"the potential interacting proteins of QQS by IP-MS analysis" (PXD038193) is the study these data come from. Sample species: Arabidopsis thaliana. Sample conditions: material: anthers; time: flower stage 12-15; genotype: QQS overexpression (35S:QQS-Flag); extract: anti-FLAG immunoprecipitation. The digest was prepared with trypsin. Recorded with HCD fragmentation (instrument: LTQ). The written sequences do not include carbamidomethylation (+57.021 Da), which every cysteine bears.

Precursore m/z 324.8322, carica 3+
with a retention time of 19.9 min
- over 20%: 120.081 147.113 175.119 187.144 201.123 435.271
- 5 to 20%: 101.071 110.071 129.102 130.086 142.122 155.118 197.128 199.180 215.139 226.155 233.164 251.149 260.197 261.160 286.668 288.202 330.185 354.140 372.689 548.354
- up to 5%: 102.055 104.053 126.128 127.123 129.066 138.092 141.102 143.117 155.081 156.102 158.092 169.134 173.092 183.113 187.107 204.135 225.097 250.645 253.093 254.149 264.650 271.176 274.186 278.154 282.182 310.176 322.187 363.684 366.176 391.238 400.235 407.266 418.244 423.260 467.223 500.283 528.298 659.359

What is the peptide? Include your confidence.
DLTDHLMK (0.98)

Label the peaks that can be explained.
104.053  imm M
110.071  imm H
129.102  y1-H2O
130.086  y1-NH3
147.113  y1
201.123  a2
264.650  y4²⁺
278.154  y2
363.684  y6-H2O²⁺
372.689  y6²⁺
391.238  y3
528.298  y4

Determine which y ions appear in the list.
y1, y2, y3, y4 and y6.

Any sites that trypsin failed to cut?
Zero missed sites.

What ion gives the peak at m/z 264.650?
m/z 264.650 is identified as y4²⁺, representing the last 4 residues (HLMK), charge 2+.